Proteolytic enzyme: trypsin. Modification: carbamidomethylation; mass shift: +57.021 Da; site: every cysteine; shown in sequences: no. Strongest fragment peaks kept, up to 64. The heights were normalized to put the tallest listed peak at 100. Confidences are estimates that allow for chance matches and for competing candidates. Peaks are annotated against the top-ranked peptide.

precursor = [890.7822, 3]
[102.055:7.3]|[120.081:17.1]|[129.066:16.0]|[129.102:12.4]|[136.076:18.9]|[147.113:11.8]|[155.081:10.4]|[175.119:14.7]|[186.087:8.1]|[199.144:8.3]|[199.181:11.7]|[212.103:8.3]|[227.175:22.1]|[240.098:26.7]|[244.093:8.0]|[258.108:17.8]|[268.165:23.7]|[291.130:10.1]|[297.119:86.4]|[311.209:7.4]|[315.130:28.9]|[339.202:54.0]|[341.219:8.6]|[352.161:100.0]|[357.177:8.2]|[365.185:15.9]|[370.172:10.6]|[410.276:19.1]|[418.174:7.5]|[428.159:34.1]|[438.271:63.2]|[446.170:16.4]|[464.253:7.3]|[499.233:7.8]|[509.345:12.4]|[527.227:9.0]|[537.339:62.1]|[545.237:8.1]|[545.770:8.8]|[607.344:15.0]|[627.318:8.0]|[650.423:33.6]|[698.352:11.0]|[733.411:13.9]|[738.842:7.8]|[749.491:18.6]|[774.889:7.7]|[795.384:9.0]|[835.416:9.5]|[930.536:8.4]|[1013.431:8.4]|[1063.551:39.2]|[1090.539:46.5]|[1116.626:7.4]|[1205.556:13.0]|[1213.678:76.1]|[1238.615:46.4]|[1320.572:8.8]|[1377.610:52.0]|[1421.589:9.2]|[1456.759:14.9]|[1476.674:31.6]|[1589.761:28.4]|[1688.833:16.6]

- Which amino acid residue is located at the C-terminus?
  K (lysine).

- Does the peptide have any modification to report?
  The answer is no.

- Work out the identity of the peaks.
  147.113  y1 +K
365.185  y3 +SM
464.253  y4 +V
627.318  y5 +Y
698.352  y6 +A
835.416  y7 +H
1090.539  y10 +PAS
545.770  y10²⁺
1205.556  y11 +D
1377.610  y13 +GD
1476.674  y14 +V
738.842  y14²⁺
1589.761  y15 +I
795.384  y15²⁺
1688.833  y16 +V
1063.551  y21²⁺
258.108  b2 +EQ
315.130  b3 +G
446.170  b4 +M
545.237  b5 +V
129.102  y1-H2O
240.098  b2-H2O
297.119  b3-H2O
428.159  b4-H2O
527.227  b5-H2O
102.055  a1
418.174  a4
155.081  internal PG
186.087  internal QG
199.144  internal VV
268.165  internal PGL
339.202  internal PGLA
341.219  internal GLAV
438.271  internal PGLAV
537.339  internal PGLAVV
136.076  Imm-Y

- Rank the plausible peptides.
  EQGMVPGLAVVIVGDDPASHAYVSMK
P(correct): 0.99